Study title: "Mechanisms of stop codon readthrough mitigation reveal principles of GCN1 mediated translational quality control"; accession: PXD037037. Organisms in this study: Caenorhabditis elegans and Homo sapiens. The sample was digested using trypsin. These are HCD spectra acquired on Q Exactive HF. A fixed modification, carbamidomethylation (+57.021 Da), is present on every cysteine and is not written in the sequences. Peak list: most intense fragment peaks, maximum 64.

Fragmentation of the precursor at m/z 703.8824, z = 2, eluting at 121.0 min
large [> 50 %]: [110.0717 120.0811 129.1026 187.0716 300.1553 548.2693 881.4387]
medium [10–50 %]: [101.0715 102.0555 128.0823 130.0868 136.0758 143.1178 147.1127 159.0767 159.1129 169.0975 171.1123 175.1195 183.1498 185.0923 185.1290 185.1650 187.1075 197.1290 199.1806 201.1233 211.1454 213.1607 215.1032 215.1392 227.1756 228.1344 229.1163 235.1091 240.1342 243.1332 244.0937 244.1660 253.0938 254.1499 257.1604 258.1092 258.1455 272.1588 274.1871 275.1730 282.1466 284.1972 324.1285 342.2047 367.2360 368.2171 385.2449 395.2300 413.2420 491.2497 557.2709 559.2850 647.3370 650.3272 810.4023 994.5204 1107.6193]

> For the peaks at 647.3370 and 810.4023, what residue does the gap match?
The gap is 163.0653, which matches tyrosine (Y), residue mass 163.0633.

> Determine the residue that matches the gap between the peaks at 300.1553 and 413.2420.
That is a gap of 113.0867, so it matches leucine or isoleucine (L/I) (residue mass 113.0841).

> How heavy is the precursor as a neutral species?
Multiplying (m/z − 1.00728) by 2 gives a neutral mass of 1405.750 Da.

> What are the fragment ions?
  147.1127 y1 +K
  275.1730 y2 +Q
  491.2497 y4 +SE
  548.2693 y5 +G
  647.3370 y6 +V
  810.4023 y7 +Y
  881.4387 y8 +A
  994.5204 y9 +L
  1107.6193 y10 +L
  187.0716 b2 +EG
  300.1553 b3 +L
  413.2420 b4 +L
  129.1026 y1-H2O
  130.0868 y1-NH3
  257.1604 y2-H2O
  258.1455 y2-NH3
  282.1466 b3-H2O
  395.2300 b4-H2O
  102.0555 a1
  159.0767 a2
  272.1588 a3
  385.2449 a4
  143.1178 internal GL-CO
  171.1123 internal GL
  185.1290 internal LA
  199.1806 internal LL-CO
  227.1756 internal LL
  235.1091 internal AY
  258.1092 internal EQ
  284.1972 internal GLL
  101.0715 Q immonium
  136.0758 Y immonium

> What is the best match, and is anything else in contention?
EGLLLAYVGSEQK [confident]